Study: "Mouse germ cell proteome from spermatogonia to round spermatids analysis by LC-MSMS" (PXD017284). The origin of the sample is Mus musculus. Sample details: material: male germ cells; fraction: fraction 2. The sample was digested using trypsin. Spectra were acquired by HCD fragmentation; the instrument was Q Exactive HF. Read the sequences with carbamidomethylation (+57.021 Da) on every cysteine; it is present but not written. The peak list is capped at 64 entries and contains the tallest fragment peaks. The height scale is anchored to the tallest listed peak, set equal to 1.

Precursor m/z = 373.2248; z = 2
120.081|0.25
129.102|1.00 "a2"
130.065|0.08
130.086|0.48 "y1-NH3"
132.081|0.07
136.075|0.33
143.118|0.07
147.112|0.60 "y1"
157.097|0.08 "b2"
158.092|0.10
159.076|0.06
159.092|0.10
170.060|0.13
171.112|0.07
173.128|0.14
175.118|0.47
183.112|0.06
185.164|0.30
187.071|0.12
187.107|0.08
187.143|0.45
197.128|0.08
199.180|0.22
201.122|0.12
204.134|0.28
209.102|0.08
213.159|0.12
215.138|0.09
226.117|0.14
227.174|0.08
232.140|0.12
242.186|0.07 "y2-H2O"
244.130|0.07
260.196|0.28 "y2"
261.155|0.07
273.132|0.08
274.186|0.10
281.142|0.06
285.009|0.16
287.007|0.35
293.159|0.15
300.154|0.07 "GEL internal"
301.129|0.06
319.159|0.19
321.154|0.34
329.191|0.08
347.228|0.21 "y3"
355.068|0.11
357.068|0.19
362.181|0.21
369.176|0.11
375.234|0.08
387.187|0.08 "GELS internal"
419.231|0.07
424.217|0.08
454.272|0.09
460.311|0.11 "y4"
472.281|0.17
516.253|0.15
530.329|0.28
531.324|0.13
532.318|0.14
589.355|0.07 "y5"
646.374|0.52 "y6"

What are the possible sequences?
VGELSLK (confident, 99%)

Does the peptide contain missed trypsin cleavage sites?
Zero missed sites.